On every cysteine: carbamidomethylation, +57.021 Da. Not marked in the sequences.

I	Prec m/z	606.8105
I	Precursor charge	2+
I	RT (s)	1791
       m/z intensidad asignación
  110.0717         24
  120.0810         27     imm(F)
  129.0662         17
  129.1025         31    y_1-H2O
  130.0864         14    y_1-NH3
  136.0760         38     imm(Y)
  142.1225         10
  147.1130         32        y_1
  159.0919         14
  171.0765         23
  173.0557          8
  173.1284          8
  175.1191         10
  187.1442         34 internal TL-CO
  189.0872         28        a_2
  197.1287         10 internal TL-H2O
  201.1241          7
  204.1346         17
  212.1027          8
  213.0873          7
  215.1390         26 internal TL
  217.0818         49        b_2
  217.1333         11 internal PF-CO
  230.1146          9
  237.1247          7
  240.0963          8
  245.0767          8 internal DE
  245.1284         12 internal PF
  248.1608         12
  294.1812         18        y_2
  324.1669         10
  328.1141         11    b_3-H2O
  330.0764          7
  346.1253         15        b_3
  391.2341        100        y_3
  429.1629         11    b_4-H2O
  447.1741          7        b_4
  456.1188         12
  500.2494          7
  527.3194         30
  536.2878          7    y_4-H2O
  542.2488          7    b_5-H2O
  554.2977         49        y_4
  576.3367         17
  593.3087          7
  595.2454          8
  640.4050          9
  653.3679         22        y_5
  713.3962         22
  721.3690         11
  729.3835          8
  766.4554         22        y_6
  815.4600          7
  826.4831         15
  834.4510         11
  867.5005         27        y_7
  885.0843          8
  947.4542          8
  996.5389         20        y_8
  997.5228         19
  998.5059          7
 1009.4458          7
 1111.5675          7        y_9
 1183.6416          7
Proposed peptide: TDETLVYPFK [confident, 99%]
PTMs: none | Molecular formula: C57H85N11O18 | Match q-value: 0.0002 | From protein: Pentafunctional AROM polypeptide (ARO1, P08566) | Location: 400-409 | Organism: Saccharomyces cerevisiae | Observed mass: 1211.606 Da | Specificity: one end was not made by the enzyme

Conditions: Organism(s): Saccharomyces cerevisiae. Recorded for this sample: material: affinity-purified protein complexes from cell lysate; medium: YPD rich medium; time: grown to OD600 1.0; extract: anti-FLAG or IgG bead affinity purification, on-bead trypsin digest. Proteolysis was carried out with trypsin. The instrument was Q Exactive HF, and the fragmentation method was HCD.